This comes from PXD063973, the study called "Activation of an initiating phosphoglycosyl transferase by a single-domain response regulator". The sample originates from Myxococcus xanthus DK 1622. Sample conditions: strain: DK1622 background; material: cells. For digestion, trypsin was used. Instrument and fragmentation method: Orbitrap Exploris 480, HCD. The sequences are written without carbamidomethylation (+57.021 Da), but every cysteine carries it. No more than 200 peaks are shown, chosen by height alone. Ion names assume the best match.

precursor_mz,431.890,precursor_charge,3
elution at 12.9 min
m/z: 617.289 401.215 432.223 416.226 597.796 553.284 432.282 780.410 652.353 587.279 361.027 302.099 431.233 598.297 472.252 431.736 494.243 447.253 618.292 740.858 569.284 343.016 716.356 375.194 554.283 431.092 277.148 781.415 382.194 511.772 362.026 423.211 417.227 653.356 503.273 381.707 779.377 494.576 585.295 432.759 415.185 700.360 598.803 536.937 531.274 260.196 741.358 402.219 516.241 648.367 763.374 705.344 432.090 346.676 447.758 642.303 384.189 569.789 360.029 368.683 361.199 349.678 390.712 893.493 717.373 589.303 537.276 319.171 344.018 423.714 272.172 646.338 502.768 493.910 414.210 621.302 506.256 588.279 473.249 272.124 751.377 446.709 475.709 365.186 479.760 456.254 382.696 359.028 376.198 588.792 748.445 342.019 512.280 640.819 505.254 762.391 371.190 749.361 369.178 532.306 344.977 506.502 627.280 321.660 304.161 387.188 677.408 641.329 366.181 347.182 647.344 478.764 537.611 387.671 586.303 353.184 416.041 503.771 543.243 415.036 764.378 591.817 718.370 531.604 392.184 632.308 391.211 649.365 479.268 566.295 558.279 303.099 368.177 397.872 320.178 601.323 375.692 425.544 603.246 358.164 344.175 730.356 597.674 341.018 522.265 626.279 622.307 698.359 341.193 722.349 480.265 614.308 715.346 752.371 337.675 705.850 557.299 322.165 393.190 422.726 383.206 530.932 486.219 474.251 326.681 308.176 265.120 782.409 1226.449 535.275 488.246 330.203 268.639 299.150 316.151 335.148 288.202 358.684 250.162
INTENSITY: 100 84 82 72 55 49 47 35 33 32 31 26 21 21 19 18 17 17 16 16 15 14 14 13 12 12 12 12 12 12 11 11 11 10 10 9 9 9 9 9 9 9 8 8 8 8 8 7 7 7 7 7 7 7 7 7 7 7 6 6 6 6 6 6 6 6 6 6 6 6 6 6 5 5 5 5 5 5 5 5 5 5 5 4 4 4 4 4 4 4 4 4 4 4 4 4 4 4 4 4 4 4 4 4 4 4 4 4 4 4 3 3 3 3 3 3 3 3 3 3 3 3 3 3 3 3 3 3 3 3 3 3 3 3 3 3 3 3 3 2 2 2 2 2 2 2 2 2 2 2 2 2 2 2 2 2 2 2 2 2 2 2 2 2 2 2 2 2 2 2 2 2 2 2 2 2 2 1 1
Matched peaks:
319.17 y3+
416.23 y4+
553.28 y5+
277.15 y5++
652.35 y6+
326.68 y6++
780.41 y7+
390.71 y7++
893.49 y8+
447.25 y8++
511.77 y9++
569.28 y10++
597.80 y11++
272.12 b3+
642.30 b6+
488.25 b9++
535.28 y5-H2O+
381.71 y7-H2O++
382.19 y7-NH3++
502.77 y9-H2O++
588.79 y11-H2O++
302.10 int GDE
353.18 int EIQ-H2O
371.19 int EIQ
415.19 int GDEI
486.22 int DEIQ
303.10 int GDE iso1
320.18 y3+ iso1
382.70 y7-NH3++ iso1
391.21 y7++ iso1
417.23 y4+ iso1
447.76 y8++ iso1
554.28 y5+ iso1
569.79 y10++ iso1
598.30 y11++ iso1
598.80 y11++ iso2
653.36 y6+ iso1
781.42 y7+ iso1
Best match: VGDEIQVHPSGR - confident, 99%
PTMs: none; Monoisotopic mass: 1292.6473 Da; Share of listed intensity explained: 33%; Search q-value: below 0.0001; From protein: sulfate adenylyltransferase (cysN, Q1D9W7); Location: 283-294; Protein's organism: Myxococcus xanthus; Neutral mass: 1292.648 Da; Order taken from the database: S10-R12
Further peaks fit a co-eluting peptide: YLDAPER, 2+, precursor 432.22. Ions: y2+ 304.16, b3+ 392.18, y3+ 401.22, y4+ 472.25, y5+ 587.28, y6+ 700.36